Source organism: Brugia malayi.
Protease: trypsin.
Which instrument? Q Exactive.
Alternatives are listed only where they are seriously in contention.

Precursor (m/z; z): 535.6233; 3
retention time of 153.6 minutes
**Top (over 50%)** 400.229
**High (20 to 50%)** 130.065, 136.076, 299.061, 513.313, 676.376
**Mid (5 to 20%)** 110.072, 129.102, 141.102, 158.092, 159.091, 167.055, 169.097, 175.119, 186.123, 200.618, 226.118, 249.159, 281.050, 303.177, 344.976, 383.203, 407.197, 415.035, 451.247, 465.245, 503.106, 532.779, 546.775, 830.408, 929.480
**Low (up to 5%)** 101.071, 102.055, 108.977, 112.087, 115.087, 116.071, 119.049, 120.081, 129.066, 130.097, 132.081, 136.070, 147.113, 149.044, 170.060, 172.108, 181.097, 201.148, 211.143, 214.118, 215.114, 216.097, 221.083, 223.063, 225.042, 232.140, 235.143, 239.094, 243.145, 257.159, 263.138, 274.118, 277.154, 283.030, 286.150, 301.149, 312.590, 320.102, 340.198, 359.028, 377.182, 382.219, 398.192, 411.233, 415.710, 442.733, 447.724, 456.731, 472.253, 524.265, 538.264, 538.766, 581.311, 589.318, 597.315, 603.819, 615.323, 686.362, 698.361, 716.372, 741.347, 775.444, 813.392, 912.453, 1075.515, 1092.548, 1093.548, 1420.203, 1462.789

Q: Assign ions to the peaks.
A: y1 +R (175.119); y2 +G (232.140); y3 +A (303.177); y4 +P (400.229); y4++ (200.618); y5 +L (513.313); y5++ (257.159); y6 +Y (676.376); y7 +V (775.444); b2 +KG (186.123); b5 +KDW (615.323); b6 +T (716.372); b7 +N (830.408); b7++ (415.710); b8 +V (929.480); b8++ (465.245); b9 +Y (1092.548); b9++ (546.775); y1-NH3 (158.092); y2-NH3 (215.114); y3-NH3 (286.150); y4-H2O (382.219); y4-NH3 (383.203); b2-NH3 (169.097); b4-H2O (411.233); b5-H2O (597.315); b6-H2O (698.361); b7-NH3 (813.392); b7-NH3++ (407.197); b8-NH3 (912.453); b8-NH3++ (456.731); b9-NH3 (1075.515); b9-NH3++ (538.264); internal-AG-CO (101.071); internal-AG (129.066); internal-LP (211.143); internal-NV (214.118); internal-TN (216.097); internal-PAG (226.118); internal-VY-CO (235.143); internal-YL-CO (249.159); internal-VY (263.138); internal-YL (277.154); internal-GKD (301.149); internal-NVY (377.182); Imm-R-NH3 (112.087); Imm-Y (136.076); Imm-W (159.091); b9-NH3++ iso1 (538.766)

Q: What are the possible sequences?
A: KGKDWTNVYLPAGR
Confidence: almost certain

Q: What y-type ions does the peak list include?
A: y1, y2, y3, y4, y5, y6 and y7.